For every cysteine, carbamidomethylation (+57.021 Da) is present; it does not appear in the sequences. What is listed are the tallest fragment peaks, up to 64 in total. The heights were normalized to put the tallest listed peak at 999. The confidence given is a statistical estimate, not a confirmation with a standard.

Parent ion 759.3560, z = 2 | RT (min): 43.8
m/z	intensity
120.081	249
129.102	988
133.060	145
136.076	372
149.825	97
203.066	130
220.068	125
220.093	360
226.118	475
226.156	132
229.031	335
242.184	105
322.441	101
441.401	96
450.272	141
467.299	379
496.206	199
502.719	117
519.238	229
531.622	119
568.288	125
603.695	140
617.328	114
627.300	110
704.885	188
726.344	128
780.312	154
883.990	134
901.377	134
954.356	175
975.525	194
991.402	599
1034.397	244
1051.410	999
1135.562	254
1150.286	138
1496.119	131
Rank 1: KLPQPPEGQCYSN [very high]
Modified residues: only the fixed ones; Chemical formula: C65H100N18O22S; Calculated monoisotopic mass: 1516.6980 Da; Precursor mass error: -0.4 ppm; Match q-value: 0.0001; Taxon: Homo sapiens; Observed mass: 1516.697 Da
Peak annotations: y1 at 133.060; Y immonium at 136.076; y2-NH3 at 203.066; y2 at 220.093; internal PQ at 226.118; b2 at 242.184; b4-NH3 at 450.272; b4 at 467.299; b10^2+ at 568.288; y8 at 954.356; b9 at 975.525; y9-NH3 at 1034.397; y9 at 1051.410; b10 at 1135.562

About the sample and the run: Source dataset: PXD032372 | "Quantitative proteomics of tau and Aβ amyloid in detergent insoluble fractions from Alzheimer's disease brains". The sample derives from Homo sapiens. Proteins were digested with Lys-N. Spectra from Orbitrap Eclipse, fragmentation method HCD.